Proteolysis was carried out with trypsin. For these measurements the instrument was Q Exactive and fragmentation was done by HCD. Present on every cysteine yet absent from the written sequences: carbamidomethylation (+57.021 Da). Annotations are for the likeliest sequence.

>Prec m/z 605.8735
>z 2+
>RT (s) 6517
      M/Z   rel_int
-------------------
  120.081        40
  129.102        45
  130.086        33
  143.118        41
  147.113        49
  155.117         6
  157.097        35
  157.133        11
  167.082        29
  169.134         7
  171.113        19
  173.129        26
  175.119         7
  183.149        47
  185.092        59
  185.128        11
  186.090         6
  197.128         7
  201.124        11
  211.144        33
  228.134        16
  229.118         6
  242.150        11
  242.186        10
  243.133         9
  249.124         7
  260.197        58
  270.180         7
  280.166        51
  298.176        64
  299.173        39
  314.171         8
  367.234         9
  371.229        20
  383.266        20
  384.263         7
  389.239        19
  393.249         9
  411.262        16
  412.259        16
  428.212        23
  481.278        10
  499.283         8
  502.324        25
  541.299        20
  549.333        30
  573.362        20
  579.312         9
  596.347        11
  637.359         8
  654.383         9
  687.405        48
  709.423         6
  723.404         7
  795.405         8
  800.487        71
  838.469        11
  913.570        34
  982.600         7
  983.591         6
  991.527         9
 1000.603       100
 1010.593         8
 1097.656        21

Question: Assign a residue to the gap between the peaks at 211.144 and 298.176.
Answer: The distance between the peaks is 87.032, which fits the residue mass of serine (S), 87.032.

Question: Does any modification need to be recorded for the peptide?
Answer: Nope.

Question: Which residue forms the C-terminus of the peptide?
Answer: K = lysine.

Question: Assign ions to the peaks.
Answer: 147.11 = y1 +K | 260.20 = y2 +I | 389.24 = y3 +E | 502.32 = y4 +L | 573.36 = y5 +A | 687.41 = y6 +N | 800.49 = y7 +L | 913.57 = y8 +I | 1000.60 = y9 +S | 1097.66 = y10 +P | 549.33 = y10++ | 211.14 = b2 +LP | 298.18 = b3 +S | 411.26 = b4 +I | 709.42 = b7 +LNA | 129.10 = y1-H2O | 130.09 = y1-NH3 | 242.19 = y2-H2O | 371.23 = y3-H2O | 982.60 = y9-H2O | 280.17 = b3-H2O | 393.25 = b4-H2O | 183.15 = a2 | 270.18 = a3 | 383.27 = a4 | 157.10 = int. PS-CO | 157.13 = int. AL-CO | 167.08 = int. PS-H2O | 173.13 = int. SI-CO | 185.09 = int. PS | 185.13 = int. AL | 201.12 = int. SI | 228.13 = int. LN | 243.13 = int. LE | 299.17 = int. LNA | 314.17 = int. ALE | 428.21 = int. NALE

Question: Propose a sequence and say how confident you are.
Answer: LPSILNALEIK
Estimated confidence: 0.99
Not ruled out: none

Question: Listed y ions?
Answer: y1, y2, y3, y4, y5, y6, y7, y8, y9 and y10.

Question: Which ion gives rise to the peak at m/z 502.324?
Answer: For m/z 502.324, the assignment is y4: the last 4 residues (LEIK), charge 1+.